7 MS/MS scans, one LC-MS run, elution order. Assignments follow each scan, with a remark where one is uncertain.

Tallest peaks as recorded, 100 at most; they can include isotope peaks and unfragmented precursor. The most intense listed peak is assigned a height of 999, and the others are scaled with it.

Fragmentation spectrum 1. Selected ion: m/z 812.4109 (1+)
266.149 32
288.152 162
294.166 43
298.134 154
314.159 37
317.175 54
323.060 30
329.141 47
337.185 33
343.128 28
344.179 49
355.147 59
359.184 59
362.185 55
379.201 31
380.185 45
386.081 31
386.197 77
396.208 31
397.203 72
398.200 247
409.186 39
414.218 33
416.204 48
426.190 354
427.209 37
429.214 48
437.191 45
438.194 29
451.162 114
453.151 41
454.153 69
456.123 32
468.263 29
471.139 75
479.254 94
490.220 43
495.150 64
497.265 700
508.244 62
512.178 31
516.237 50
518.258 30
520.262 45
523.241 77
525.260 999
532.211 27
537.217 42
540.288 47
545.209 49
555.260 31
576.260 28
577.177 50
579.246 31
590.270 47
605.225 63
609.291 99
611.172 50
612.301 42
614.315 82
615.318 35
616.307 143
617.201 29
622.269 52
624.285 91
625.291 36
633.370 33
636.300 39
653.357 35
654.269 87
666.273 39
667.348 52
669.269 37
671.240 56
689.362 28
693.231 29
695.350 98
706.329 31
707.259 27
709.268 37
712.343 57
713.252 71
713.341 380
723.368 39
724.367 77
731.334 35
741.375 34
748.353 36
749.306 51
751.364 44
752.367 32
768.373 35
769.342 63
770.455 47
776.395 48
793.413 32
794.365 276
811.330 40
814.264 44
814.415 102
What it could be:
* VPAEGAPTA (0.99)
Mods: none
Precursor error: -4.9 ppm
Labelled peaks: 525.260 (b6) | 497.265 (a6) | 713.341 (y8) | 426.190 (PAEGA internal) | 794.365 (prec-H2O) | 398.200 (y5-H2O) | 288.152 (y3) | 298.134 (PAE internal) | 616.307 (y7) | 695.350 (y8-H2O) | 523.241 (PAEGAP internal) | 397.203 (b4) | 359.184 (y4) | 416.204 (y5) | 329.141 (AEGA internal) | 723.368 (b8) | 379.201 (b4-H2O)

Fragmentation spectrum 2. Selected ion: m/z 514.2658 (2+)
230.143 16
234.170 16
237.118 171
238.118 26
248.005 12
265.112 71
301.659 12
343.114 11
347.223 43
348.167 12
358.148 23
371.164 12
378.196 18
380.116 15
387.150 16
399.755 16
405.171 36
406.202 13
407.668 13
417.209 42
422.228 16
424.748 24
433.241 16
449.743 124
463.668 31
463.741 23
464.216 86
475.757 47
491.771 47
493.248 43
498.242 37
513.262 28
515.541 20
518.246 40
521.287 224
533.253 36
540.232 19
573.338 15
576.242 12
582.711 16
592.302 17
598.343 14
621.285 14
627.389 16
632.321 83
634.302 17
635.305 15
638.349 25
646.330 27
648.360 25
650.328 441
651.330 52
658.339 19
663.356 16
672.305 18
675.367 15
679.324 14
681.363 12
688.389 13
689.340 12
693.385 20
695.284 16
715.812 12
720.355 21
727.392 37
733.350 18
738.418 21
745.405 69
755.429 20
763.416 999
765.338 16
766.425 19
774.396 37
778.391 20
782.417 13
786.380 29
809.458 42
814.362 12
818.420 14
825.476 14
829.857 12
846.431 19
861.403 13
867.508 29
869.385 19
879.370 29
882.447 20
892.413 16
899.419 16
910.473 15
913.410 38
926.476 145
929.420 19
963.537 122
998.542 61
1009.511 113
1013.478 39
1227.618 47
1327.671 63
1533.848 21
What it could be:
* TYIESSTKV (0.99)
Mods: none
Precursor error: -6.1 ppm
Labelled peaks: 763.416 (y7) | 650.328 (y6) | 521.287 (y5) | 237.118 (a2) | 926.476 (y8) | 632.321 (y6-H2O) | 265.112 (b2) | 745.405 (y7-H2O) | 651.330 (y6 13C) | 347.223 (y3) | 238.118 (a2 13C) | 463.741 (y8^2+) | 378.196 (b3) | 230.143 (TK internal) | 892.413 (b8-H2O) | 576.242 (b5-H2O)

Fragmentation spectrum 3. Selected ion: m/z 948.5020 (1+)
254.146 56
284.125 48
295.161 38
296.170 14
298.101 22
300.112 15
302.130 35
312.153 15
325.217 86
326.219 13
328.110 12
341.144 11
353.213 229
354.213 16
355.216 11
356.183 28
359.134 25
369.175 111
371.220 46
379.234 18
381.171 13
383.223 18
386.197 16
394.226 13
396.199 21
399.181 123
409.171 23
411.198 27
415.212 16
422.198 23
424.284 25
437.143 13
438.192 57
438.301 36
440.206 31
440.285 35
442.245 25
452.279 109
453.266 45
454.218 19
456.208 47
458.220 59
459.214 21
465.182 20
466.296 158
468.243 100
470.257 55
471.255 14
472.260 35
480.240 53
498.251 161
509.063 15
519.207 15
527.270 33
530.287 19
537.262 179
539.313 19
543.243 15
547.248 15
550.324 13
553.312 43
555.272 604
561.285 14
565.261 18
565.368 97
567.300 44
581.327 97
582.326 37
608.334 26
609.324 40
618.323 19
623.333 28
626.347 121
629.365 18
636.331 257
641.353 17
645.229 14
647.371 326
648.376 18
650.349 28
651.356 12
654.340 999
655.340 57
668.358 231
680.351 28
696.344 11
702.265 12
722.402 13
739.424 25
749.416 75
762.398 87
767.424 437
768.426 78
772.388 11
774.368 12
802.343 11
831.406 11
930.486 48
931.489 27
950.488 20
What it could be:
* VSDPVGVLY (0.99)
Mods: none
Precursor error: -1.8 ppm
Labelled peaks: 654.340 (b7) | 555.272 (b6) | 767.424 (b8) | 647.371 (y6) | 636.331 (b7-H2O) | 353.213 (PVGV internal) | 537.262 (b6-H2O) | 498.251 (b5) | 466.296 (PVGVL internal) | 399.181 (b4) | 626.347 (a7) | 369.175 (DPVG internal) | 762.398 (y7) | 768.426 (b8 13C) | 749.416 (b8-H2O) | 655.340 (b7 13C) | 254.146 (PVG internal) | 470.257 (a5) | 480.240 (b5-H2O) | 930.486 (prec-H2O) | 295.161 (y2) | 302.130 (b3) | 527.270 (a6) | 931.489 (prec-H2O 13C) | 739.424 (a8) | 648.376 (y6 13C) | 354.213 (PVGV internal 13C) | 300.112 (SDP internal) | 312.153 (DPV internal) | 471.255 (a5 13C) | 296.170 (y2 13C) | 550.324 (y5) | 381.171 (b4-H2O) | 394.226 (y3) | 831.406 (y8-H2O)

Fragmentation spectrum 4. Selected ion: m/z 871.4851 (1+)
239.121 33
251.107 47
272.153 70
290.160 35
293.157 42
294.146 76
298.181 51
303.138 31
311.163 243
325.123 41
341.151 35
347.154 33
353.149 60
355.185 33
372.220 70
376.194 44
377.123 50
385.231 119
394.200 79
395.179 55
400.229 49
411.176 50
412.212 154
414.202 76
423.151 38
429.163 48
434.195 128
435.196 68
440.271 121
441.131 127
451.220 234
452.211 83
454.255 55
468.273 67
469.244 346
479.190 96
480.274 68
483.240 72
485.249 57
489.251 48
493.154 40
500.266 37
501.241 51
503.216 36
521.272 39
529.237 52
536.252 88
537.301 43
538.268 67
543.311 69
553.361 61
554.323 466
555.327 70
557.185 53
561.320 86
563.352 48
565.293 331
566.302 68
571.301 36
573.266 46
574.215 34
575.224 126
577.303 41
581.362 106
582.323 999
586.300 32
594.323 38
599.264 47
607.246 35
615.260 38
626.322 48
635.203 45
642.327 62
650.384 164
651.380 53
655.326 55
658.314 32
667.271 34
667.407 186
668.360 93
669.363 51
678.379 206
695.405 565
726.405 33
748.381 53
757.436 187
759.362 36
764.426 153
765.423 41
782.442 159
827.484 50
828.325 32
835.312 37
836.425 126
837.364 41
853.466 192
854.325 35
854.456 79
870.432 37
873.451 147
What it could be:
* NPVTGLLSA (0.99)
Mods: none
Precursor error: -3.7 ppm
Labelled peaks: 582.323 (b6) | 695.405 (b7) | 554.323 (a6) | 469.244 (b5) | 565.293 (b6-NH3) | 311.163 (b3) | 451.220 (b5-H2O) | 678.379 (b7-NH3) | 853.466 (prec-H2O) | 757.436 (y8) | 667.407 (a7) | 782.442 (b8) | 412.212 (b4) | 764.426 (b8-H2O) | 385.231 (y4-H2O) | 581.362 (PVTGLL internal) | 561.320 (y6) | 452.211 (b5-NH3) | 394.200 (b4-H2O) | 854.456 (prec-NH3) | 555.327 (a6 13C) | 543.311 (y6-H2O) | 566.302 (b6-NH3 13C) | 468.273 (PVTGL internal) | 395.179 (b4-NH3) | 765.423 (b8-H2O 13C) | 290.160 (y3)

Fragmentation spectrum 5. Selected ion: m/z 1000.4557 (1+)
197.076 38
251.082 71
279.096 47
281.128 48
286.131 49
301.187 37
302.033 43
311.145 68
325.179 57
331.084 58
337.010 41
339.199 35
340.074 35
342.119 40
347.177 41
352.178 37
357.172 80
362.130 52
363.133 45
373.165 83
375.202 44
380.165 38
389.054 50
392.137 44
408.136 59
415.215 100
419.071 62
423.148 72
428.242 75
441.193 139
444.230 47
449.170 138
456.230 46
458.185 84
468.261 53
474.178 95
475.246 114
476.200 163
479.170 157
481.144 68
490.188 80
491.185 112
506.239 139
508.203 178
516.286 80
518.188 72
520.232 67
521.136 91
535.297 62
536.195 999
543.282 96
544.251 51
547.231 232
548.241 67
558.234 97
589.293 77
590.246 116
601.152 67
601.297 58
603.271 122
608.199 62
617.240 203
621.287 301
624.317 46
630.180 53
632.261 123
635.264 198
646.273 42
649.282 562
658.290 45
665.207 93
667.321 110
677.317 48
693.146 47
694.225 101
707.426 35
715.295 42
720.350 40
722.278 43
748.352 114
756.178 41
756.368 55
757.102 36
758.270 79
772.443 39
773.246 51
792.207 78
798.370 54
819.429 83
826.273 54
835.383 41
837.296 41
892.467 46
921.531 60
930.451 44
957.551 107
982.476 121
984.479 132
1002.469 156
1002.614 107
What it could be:
* DYEAGIVSF (0.55)
* DYEAGVISF (0.40)
More than one peptide fits the precursor and some of the fragments.
Labelled peaks (top candidate): 536.195 (b5) | 649.282 (b6) | 621.287 (a6) | 508.203 (a5) | 479.170 (b4) | 982.476 (prec-H2O) | 748.352 (b7) | 518.188 (b5-H2O) | 408.136 (b3) | 279.096 (b2) | 835.383 (b8) | 720.350 (a7) | 352.178 (y3)

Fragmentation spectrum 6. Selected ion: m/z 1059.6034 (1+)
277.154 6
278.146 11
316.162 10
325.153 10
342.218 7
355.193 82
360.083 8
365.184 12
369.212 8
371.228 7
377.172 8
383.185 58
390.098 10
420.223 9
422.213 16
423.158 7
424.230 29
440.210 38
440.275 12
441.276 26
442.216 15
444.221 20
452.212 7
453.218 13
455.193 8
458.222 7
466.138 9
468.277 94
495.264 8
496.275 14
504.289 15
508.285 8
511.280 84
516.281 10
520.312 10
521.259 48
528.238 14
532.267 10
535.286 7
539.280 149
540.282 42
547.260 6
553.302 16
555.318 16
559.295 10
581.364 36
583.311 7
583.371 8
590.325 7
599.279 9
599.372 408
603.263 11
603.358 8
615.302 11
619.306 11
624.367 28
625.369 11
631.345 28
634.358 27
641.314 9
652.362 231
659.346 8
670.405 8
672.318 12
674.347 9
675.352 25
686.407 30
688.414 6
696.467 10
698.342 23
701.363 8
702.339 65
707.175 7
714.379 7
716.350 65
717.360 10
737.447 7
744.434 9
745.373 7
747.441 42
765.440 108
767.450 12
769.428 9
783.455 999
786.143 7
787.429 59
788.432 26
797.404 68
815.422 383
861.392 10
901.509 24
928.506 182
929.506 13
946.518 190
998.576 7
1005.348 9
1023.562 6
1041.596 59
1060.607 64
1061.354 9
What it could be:
* IYPSPTGVLI (0.99)
Mods: none
Precursor error: -4.8 ppm
Labelled peaks: 783.455 (y8) | 599.372 (y6) | 815.422 (b8) | 946.518 (y9) | 928.506 (b9) | 539.280 (PSPTGV internal) | 765.440 (y8-H2O) | 468.277 (PTGVL internal) | 355.193 (PTGV internal) | 716.350 (b7) | 1041.596 (prec-H2O) | 787.429 (a8) | 383.185 (PSPT internal) | 540.282 (PSPTGV internal 13C) | 440.210 (PSPTG internal) | 581.364 (y6-H2O) | 686.407 (y7) | 788.432 (a8 13C) | 698.342 (b7-H2O) | 929.506 (b9 13C) | 717.360 (b7 13C) | 371.228 (TGVL internal) | 277.154 (b2)

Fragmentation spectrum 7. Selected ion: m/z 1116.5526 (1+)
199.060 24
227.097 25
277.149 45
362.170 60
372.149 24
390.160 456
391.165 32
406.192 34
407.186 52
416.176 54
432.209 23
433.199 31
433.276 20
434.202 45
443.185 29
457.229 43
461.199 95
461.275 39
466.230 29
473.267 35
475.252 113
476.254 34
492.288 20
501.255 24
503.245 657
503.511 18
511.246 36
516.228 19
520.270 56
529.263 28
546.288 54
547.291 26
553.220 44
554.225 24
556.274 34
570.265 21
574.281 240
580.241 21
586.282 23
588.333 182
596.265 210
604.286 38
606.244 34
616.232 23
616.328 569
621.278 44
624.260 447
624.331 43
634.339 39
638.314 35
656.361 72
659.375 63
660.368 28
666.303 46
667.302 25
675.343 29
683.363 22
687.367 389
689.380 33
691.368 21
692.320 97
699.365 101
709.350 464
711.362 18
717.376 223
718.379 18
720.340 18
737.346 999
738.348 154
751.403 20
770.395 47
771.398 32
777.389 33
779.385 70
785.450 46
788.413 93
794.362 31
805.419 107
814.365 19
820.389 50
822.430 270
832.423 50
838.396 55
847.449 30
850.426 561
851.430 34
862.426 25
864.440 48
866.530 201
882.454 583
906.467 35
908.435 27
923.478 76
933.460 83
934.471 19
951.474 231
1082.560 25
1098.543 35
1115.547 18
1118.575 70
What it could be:
* AYPEYLITF (0.99)
Mods: none
Precursor error: -7.7 ppm
Labelled peaks: 737.346 (b6) | 503.245 (PEYL internal) | 882.454 (y7) | 616.328 (PEYLI internal) | 850.426 (b7) | 709.350 (a6) | 390.160 (YPE internal) | 624.260 (b5) | 822.430 (a7) | 951.474 (b8) | 717.376 (PEYLIT internal) | 596.265 (a5) | 738.348 (b6 13C) | 461.199 (b4) | 933.460 (b8-H2O) | 923.478 (a8) | 656.361 (y5) | 832.423 (b7-H2O) | 864.440 (y7-H2O) | 553.220 (YPEY internal) | 1098.543 (prec-H2O) | 406.192 (EYL internal) | 851.430 (b7 13C) | 391.165 (YPE internal 13C) | 433.199 (a4) | 443.185 (b4-H2O) | 554.225 (YPEY internal 13C) | 372.149 (YPE-H2O internal) | 934.471 (b8-H2O 13C) | 718.379 (PEYLIT internal 13C)

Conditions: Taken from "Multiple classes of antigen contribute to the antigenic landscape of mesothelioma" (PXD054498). The sample under study is from Homo sapiens. Experimental condition: material: pleural effusion cells; clinical group: epithelioid malignant pleural mesothelioma; extract: HLA class I peptides (W6/32 immunoprecipitation). Sample preparation did not include digestion with a protease. Acquisition instrument: Bruker Daltonics timsTOF series.